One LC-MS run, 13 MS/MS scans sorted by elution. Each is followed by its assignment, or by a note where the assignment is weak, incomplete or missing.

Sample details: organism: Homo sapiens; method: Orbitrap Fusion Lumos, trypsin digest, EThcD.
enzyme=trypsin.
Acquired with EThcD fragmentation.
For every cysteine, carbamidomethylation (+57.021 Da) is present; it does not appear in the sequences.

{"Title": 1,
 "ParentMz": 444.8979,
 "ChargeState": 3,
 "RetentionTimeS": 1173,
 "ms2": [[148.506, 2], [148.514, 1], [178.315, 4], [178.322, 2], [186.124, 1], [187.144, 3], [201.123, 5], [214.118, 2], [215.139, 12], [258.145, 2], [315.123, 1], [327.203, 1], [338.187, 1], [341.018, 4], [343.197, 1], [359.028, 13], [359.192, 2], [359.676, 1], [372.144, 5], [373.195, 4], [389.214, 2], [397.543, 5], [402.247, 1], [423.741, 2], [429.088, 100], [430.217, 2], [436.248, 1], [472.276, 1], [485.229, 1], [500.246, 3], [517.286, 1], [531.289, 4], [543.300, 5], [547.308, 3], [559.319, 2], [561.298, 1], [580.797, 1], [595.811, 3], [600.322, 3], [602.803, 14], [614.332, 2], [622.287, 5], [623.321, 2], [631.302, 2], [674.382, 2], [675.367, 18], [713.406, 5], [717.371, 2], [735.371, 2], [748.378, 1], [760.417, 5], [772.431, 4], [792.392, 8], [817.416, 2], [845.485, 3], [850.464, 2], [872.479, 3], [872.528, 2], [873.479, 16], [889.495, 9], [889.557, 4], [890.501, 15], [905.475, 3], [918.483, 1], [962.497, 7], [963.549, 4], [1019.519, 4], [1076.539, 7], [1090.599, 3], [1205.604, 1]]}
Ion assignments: none
Candidate: not identified

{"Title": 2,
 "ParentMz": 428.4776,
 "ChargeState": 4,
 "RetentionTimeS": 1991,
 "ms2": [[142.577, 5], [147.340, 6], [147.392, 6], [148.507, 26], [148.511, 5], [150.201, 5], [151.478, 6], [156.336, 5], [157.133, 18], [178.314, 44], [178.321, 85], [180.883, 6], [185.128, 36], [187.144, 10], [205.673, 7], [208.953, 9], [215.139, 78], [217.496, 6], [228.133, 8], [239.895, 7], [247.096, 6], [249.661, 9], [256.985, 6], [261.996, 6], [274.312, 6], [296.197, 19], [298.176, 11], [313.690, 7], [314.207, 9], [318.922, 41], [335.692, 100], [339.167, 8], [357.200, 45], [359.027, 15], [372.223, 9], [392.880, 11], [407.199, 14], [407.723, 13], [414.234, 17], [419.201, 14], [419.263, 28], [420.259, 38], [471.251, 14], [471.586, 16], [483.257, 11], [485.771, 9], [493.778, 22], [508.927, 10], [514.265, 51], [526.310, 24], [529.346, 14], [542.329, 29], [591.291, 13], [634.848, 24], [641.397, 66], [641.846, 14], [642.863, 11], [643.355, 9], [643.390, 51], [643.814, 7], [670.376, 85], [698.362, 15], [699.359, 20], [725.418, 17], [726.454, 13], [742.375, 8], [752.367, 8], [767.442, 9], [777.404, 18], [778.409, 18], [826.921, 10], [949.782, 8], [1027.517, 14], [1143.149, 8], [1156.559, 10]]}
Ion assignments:
493.78  y7^2
471.25  y11^3
407.72  z6^2
485.77  z7^2 +R
698.36  z11^2
508.93  z12^3 +E
742.38  c7
1027.52  c9 +RE
514.27  c9^2
1156.56  c10 +E
699.36  c12^2 +QI
777.40  c13^2 +R
471.59  y11^3 13C
Candidate: GLENPVDREEQIRR, probability 55%

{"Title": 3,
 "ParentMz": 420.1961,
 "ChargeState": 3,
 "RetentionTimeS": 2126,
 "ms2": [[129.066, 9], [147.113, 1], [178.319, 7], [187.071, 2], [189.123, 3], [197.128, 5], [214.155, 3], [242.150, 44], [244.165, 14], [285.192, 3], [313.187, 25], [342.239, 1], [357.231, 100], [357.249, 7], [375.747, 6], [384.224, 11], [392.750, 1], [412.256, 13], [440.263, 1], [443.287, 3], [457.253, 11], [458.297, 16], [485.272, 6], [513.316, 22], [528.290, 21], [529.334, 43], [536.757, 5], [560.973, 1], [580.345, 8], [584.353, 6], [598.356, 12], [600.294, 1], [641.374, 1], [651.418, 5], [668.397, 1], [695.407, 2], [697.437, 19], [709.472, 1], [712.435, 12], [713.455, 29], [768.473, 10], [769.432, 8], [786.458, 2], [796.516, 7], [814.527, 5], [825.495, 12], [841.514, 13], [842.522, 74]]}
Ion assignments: none
Candidate: unknown

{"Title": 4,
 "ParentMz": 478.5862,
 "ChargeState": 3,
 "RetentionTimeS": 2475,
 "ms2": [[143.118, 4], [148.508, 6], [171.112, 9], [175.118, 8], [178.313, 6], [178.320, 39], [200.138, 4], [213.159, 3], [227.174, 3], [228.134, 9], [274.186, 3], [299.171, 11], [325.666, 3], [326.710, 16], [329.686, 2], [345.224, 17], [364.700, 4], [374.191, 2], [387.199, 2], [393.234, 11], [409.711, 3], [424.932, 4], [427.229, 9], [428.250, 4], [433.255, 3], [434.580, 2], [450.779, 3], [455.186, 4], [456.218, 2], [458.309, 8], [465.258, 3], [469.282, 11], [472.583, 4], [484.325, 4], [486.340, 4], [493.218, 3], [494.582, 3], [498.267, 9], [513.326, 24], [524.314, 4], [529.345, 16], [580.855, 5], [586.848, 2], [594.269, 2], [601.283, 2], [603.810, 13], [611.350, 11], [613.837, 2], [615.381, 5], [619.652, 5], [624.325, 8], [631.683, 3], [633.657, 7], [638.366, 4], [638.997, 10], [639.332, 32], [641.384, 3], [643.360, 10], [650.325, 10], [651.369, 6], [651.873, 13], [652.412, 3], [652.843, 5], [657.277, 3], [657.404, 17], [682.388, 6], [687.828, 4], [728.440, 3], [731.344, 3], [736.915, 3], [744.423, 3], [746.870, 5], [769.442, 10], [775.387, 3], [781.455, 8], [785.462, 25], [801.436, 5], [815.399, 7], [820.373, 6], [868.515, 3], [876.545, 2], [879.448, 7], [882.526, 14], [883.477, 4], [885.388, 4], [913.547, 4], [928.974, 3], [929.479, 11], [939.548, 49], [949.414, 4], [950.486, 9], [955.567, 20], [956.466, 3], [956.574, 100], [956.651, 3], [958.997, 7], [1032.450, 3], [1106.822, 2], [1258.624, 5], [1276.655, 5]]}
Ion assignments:
175.12  y1 +R
493.22  y4 +TCG
594.27  y5 +T
603.81  y10^2
820.37  z7
949.41  z8 +E
228.13  b2 +NI
486.34  c4
615.38  c5 +E
744.42  c6 +E
1276.66  c11
200.14  a2
472.58  precursor-H2O^3
Candidate: NIIKEELTTCGR, probability 50%
Looks chimeric with: GLGAQAIAVR [z=2] - b2 171.11, y2 274.19, b4 299.17, y3 345.22, b5 427.23, y4 458.31, b6 498.27, y5 529.35, b7 611.35, y6 657.40, b8 682.39, y7 728.44, b9 781.46, y8 785.46

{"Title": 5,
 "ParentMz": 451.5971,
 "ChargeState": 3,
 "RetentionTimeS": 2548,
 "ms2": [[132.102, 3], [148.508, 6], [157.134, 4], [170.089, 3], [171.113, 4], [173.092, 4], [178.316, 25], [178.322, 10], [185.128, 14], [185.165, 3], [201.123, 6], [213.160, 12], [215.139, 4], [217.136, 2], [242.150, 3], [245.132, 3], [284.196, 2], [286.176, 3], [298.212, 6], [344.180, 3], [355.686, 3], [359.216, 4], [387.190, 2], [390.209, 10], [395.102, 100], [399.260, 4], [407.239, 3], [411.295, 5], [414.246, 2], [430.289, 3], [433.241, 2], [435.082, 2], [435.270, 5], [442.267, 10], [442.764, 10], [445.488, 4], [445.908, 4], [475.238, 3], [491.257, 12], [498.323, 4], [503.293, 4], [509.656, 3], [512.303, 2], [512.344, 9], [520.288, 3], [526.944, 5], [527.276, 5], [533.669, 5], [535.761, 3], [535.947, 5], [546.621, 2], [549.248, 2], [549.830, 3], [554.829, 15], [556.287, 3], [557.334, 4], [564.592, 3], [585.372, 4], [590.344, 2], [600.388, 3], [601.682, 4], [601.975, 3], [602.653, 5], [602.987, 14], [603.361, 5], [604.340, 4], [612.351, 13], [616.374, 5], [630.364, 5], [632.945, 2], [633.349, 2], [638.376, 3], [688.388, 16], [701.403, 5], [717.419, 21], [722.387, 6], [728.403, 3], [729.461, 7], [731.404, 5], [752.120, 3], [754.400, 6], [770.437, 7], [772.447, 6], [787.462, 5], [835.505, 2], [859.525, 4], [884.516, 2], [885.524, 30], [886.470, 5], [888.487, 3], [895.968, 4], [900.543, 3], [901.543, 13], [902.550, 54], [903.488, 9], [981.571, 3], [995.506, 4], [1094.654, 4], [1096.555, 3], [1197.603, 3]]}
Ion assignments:
554.83  y9^2
520.29  z4
754.40  z6 +HP
603.36  z10^2
245.13  b2 +MI
600.39  c5
981.57  c8 +HPF
1094.65  c9 +I
612.35  c10^2 +E
217.14  a2
Candidate: MIPLKHPFIEK, probability 85%
Chemical formula: C65H105N15O14S
Residues whose order the peaks leave open: P3-K5, H6-P7

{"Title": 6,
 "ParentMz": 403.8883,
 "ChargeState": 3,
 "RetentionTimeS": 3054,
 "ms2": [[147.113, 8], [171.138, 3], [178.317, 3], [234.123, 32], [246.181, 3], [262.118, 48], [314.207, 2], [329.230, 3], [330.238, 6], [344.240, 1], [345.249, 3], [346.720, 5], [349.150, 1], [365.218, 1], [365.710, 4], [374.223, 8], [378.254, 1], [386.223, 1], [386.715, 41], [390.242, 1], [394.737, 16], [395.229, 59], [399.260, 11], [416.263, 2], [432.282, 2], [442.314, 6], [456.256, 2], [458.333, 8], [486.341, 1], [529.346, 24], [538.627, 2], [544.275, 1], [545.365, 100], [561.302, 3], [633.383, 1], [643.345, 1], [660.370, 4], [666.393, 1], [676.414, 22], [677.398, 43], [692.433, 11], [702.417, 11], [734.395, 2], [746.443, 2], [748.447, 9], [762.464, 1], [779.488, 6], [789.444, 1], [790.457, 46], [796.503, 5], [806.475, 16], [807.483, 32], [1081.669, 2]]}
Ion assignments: none
Candidate: unknown
Some peaks fit a peptide that may have been co-isolated: NFSLVVK [z=2] - y1 147.11, y2 246.18, b2 262.12, y3 345.25, b3 349.15, y4 458.33, y5 545.37, b5 561.30, b6 660.37, y6 692.43

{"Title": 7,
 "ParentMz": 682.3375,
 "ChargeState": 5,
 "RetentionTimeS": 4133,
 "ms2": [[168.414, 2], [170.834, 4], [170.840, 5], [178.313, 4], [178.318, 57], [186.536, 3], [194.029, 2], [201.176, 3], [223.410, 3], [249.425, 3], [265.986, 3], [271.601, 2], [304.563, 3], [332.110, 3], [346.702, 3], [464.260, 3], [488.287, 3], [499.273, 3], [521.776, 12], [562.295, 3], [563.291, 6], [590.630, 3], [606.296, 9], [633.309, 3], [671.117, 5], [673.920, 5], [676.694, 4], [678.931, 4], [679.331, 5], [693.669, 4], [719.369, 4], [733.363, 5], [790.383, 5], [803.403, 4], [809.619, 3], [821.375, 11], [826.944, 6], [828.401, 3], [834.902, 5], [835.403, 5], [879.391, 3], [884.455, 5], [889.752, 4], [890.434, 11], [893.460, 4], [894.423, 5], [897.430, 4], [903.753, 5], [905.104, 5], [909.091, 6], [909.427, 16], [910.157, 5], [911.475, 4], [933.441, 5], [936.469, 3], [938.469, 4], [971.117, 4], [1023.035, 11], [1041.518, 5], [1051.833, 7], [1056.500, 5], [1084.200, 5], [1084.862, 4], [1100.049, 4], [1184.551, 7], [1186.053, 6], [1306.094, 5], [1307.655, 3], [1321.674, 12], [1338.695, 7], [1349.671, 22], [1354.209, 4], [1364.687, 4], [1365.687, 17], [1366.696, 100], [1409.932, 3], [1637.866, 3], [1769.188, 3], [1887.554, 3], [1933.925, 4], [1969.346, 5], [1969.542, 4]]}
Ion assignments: none
Candidate: none found

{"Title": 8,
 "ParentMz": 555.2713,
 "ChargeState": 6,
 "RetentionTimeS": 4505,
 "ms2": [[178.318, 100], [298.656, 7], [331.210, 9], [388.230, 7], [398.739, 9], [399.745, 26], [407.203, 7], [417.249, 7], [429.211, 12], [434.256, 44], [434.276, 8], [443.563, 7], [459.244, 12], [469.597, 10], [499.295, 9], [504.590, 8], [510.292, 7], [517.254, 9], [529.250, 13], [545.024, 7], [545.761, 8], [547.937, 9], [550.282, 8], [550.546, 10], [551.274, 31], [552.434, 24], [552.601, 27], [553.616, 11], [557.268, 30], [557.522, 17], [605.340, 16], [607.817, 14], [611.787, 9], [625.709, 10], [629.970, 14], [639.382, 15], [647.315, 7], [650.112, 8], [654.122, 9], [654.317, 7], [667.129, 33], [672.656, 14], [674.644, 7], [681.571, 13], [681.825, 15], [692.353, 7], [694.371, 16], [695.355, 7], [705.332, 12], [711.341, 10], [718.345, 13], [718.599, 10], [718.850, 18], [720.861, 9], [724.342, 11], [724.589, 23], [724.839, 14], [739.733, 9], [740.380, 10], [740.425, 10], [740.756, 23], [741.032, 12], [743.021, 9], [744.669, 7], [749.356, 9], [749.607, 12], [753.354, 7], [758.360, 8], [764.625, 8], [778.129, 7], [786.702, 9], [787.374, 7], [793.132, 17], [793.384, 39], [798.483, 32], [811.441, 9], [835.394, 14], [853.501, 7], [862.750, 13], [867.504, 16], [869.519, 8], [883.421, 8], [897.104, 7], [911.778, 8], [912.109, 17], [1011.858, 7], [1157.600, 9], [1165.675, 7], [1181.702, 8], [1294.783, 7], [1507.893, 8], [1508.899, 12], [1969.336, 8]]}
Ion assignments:
551.27  y9^2
607.82  y10^2 +L
443.56  y11^3 +N
758.36  y19^3
459.24  z4
298.66  z5^2 +H
429.21  z7^2 +NF
720.86  z12^2
835.39  z14^2 +ND
557.27  z14^3
786.70  z20^3
862.75  z22^3 +VE
417.25  b4
547.94  b15^3
434.28  c4
605.34  c6 +NG
553.62  c15^3
629.97  c17^3 +ND
672.66  c18^3 +Q
552.43  precursor-NH3^6
552.60  precursor-NH3^6 13C
Candidate: FGIVNGHVETVHSYTNDQNLIDNFHKGDR, probability 50%

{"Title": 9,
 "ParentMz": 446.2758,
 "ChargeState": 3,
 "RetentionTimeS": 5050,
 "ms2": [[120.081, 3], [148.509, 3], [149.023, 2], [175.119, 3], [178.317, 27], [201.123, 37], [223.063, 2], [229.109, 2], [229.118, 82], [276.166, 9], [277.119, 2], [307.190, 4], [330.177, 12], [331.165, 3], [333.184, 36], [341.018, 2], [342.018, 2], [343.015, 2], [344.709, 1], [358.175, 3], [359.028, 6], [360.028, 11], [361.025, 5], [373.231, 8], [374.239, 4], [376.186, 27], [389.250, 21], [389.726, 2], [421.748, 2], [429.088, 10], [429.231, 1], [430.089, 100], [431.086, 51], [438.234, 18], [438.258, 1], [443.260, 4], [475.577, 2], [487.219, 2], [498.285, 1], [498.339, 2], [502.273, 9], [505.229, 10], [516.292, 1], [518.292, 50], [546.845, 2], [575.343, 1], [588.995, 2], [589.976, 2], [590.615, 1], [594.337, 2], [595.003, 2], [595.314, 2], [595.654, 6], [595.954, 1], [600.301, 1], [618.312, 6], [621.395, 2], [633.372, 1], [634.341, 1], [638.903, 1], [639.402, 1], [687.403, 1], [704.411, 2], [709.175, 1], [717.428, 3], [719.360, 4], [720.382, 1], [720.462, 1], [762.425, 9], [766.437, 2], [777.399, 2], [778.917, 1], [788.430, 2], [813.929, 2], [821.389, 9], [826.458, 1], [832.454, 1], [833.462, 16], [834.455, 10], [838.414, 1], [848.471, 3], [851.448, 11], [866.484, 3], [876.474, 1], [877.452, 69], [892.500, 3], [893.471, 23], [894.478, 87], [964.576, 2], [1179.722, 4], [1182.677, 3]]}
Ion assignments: none
Candidate: no confident match
Some peaks fit a peptide that may have been co-isolated: DLFELTR [z=2] - y1 175.12, b2 229.12, y2 276.17, b3 376.19, y3 389.25, b4 505.23, y4 518.29, b5 618.31, b6 719.36

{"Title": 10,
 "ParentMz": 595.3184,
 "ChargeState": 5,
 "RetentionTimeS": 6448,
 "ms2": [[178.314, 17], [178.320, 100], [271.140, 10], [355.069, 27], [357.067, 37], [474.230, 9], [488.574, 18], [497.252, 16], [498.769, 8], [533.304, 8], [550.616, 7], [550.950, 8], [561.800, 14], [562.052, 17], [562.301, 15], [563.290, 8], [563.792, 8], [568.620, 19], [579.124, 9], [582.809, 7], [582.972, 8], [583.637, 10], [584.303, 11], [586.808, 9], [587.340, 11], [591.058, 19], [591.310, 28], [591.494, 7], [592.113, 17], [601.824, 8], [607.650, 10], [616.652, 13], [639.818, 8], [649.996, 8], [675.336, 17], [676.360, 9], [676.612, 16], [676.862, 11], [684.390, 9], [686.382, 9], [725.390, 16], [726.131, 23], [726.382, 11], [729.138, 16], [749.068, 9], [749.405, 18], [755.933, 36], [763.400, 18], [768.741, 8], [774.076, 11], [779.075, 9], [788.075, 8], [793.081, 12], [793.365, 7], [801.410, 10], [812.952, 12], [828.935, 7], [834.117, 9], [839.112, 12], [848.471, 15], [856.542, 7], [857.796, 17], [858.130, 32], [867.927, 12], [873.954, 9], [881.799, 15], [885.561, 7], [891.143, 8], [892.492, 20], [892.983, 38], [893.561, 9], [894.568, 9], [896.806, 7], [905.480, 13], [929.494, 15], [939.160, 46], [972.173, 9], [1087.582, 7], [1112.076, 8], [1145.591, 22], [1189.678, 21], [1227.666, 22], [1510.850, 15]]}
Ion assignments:
561.80  y10^2
550.62  y16^3
768.74  y22^3
684.39  z6
497.25  z9^2 +HGD
639.82  z12^2 +DGI
675.34  z13^2 +A
488.57  z14^3 +N
873.95  z17^2 +LGI
582.97  z17^3
763.40  z22^3
834.12  z24^3 +LV
857.80  z25^3 +A
271.14  b3 +NGV
474.23  c5
686.38  c7 +LV
801.41  c8 +D
1227.67  c12
1510.85  c15 +LGI
755.93  c15^2
812.95  c16^2 +N
848.47  c17^2 +A
1145.59  c23^2
839.11  c25^3 +KP
881.80  c26^3 +Q
905.48  c27^3 +A
939.16  c28^3 +T
550.95  y16^3 13C
562.30  y10^2 13C
858.13  z25^3 13C
Candidate: NGVDALVDKLQGLGINADGIHGDKPQATR, probability 98%
Chemical formula: C126H210N40O43
Residues whose order the peaks leave open: N1-V3, L6-V7, K9-G12, G14-I15, D18-G19, H21-D23, K24-P25

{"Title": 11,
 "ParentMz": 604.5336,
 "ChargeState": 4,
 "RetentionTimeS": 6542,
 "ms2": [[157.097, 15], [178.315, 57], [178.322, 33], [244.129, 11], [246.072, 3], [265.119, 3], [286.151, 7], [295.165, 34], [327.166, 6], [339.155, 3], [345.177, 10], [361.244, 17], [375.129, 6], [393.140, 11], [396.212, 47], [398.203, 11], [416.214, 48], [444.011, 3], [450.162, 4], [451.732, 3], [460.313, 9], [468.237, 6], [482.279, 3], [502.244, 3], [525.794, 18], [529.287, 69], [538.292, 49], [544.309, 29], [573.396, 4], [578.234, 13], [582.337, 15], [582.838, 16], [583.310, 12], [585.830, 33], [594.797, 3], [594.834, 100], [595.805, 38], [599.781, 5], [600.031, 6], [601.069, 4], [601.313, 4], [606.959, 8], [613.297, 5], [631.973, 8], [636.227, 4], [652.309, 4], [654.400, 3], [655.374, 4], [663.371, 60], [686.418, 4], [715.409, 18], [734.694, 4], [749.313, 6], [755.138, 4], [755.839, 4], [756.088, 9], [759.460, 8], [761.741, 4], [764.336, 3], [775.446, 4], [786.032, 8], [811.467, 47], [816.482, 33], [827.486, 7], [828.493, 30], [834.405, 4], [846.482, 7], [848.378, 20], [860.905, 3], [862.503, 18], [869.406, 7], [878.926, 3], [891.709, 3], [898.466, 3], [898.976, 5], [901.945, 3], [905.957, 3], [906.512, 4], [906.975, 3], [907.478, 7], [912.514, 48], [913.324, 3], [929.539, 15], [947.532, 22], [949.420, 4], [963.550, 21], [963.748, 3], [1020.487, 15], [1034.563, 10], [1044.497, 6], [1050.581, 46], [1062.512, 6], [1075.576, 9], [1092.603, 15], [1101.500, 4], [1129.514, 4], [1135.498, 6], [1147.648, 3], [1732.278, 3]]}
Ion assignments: none
Candidate: none found

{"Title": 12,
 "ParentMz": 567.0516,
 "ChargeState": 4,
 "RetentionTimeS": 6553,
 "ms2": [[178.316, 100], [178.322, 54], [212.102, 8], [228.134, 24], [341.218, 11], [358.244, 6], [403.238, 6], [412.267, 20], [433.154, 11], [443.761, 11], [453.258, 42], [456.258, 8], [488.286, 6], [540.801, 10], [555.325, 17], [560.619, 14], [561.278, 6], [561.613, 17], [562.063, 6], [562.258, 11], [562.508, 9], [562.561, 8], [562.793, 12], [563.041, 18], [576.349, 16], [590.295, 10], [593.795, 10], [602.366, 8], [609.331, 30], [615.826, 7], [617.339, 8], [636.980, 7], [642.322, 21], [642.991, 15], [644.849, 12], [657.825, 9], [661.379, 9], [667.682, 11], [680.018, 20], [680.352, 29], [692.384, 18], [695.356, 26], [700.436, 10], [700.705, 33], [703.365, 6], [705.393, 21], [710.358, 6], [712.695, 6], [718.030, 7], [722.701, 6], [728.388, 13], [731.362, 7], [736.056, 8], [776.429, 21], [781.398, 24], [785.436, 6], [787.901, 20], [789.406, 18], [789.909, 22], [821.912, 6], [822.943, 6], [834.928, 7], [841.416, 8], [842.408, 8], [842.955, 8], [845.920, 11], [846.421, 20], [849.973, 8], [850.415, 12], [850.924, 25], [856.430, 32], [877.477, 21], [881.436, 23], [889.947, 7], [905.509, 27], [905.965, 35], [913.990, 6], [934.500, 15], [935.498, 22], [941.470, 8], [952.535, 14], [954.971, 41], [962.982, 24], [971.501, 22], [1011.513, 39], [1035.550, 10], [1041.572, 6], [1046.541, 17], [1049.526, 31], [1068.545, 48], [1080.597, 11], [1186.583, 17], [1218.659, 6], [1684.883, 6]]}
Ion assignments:
680.35  y6
703.37  y13^2
962.98  y18^2
642.32  y18^3
680.02  y19^3 +L
722.70  y20^3 +Q
695.36  z13^2
881.44  z17^2
954.97  z18^2 +F
636.98  z18^3
1011.51  z19^2 +L
228.13  b2 +VQ
341.22  b3 +L
488.29  b4 +F
358.24  c3 +VQL
776.43  c7
877.48  c8 +T
644.85  c12^2
1068.55  c20^2
834.93  b16-H2O^2
562.79  precursor-NH3^4
563.04  precursor-NH3^4 13C
Candidate: VQLFVDGTPGRTQVSTFTPSK, probability 75%

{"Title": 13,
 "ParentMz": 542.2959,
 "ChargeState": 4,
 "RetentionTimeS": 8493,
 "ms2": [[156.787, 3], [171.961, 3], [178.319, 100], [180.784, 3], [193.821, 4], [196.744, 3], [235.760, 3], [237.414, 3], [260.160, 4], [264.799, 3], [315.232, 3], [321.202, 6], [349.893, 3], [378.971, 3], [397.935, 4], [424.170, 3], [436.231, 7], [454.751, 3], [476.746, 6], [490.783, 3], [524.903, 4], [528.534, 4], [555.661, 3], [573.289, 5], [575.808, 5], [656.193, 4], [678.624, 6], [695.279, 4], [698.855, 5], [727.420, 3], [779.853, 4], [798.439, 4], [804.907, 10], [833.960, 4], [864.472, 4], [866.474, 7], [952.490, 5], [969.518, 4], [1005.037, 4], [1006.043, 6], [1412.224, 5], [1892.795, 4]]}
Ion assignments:
727.42  z7
864.47  z8 +H
866.47  z15^2
321.20  c2 +RF
436.23  c3 +D
573.29  c4 +H
833.96  c13^2
969.52  c16^2 +DGV
1005.04  c17^2 +A
952.49  b16-NH3^2
Candidate: RFDHFLQQLTHLIDGVAR, probability 60%; RFDHFLQQITHLIDGVAR, probability 25%